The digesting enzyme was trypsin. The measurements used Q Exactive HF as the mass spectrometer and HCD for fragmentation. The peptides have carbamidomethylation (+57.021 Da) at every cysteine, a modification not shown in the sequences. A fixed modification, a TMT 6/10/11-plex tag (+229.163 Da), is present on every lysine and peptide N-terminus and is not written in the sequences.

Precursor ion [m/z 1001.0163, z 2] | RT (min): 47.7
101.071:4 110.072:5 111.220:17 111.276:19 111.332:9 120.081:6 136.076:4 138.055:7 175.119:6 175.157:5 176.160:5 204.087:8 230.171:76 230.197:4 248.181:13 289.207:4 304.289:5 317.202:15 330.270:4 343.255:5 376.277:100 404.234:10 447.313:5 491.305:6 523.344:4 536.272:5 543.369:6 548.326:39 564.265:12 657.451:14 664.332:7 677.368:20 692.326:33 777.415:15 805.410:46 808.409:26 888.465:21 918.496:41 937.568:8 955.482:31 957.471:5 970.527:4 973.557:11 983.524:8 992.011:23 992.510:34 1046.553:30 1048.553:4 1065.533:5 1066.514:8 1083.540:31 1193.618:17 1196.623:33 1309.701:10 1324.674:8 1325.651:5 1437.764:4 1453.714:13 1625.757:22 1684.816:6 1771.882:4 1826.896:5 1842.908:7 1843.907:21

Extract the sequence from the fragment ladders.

The precursor, m/z 1001.0163 with charge state 2+, has neutral mass 2000.018 Da.

y series from the C-terminal end, starting value H2O + H+ (19.018):
y1 376.277: +357.259 = K(+229.16)
y2 491.305: +115.028 = D
y3 548.326: +57.021 = G
y4 677.368: +129.042 = E
y5 808.409: +131.041 = M
y6 955.482: +147.073 = F
y7 1083.540: +128.058 = Q
y8 1196.623: +113.083 = L/I
y9 1309.701: +113.078 = L/I
y10 1437.764: +128.063 = Q
y12 1684.816: +247.052 = possibly C(+57.02) + S (order not shown)
From the last y ion up to MH+: 316.21 = S with the terminal +229.16

b series read N-terminus first; origin at a proton (1.007):
b1 317.202: +316.195 = S with the terminal +229.16
b2 404.234: +87.032 = S
b3 564.265: +160.031 = C(+57.02)
b4 692.326: +128.061 = Q
b5 805.410: +113.084 = L/I
b6 918.496: +113.086 = L/I
b7 1046.553: +128.057 = Q
b8 1193.618: +147.065 = F
b9 1324.674: +131.056 = M
b10 1453.714: +129.040 = E
b12 1625.757: +172.043 = possibly D + G (order not shown)
Step from the final b ion to the whole peptide (MH+ - H2O): 357.26 = K(+229.16)

It matches SSCQIIQFMEGDK, which is 2000.011 Da by calculation. Telling L from I takes more than these masses.

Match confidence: 0.99
Peak assignments:
101.071  imm Q
120.081  imm F
230.171  tag ion
289.207  a(1)
317.202  b(1)
376.277  y(1)
404.234  b(2)
491.305  y(2)
536.272  a(3)
548.326  y(3)
564.265  b(3)
664.332  a(4)
677.368  y(4)
692.326  b(4)
777.415  a(5)
805.410  b(5)
808.409  y(5)
918.496  b(6)
955.482  y(6)
992.011  parent-H2O++
992.510  parent-NH3++
1046.553  b(7)
1065.533  y(7)-H2O
1066.514  y(7)-NH3
1083.540  y(7)
1193.618  b(8)
1196.623  y(8)
1309.701  y(9)
1324.674  b(9)
1437.764  y(10)
1453.714  b(10)
1625.757  b(12)
1684.816  y(12)